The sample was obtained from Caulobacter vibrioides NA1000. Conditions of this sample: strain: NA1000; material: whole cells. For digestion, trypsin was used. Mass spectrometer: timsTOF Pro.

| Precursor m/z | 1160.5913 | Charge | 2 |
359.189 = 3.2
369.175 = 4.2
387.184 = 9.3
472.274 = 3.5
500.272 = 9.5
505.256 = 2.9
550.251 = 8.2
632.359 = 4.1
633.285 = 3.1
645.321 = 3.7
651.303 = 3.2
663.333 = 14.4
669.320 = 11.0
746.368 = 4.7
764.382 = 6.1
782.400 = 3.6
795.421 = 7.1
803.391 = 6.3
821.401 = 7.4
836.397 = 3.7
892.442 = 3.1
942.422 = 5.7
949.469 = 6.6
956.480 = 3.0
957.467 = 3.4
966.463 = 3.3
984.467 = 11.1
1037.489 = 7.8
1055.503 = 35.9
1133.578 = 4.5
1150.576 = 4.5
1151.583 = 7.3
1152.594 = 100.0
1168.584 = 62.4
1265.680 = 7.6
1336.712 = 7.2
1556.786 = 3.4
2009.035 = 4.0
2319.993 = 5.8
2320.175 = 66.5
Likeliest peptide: LDSAIYTGYAIPPYYDSLIGK (confidence 99%)
Chemical formula: C110H162N22O33
Monoisotopic mass: 2319.1675 Da
Precursor error: +0.3 ppm
Matched intensity: 85%
Bonds covered: 10 of 20
Organism: Caulobacter vibrioides
Precursor neutral mass: 2319.168 Da
Order not shown by the fragments: L1-A4, P12-Y14, D16-K21
Peak annotations:
  359.189 a4
  369.175 b4-18
  387.184 b4
  472.274 a5
  500.272 b5
  632.359 y6
  645.321 b6-18
  663.333 b6
  746.368 b7-18
  764.382 b7
  795.421 y7
  803.391 b8-18
  821.401 b8
  966.463 b9-18
  984.467 b9
  1037.489 b10-18
  1055.503 b10
  1150.576 b11-18
  1151.583 parent-18^2
  1152.594 y10
  1168.584 b11
  1265.680 y11
  1336.712 y12
  1556.786 y14
  2320.175 parent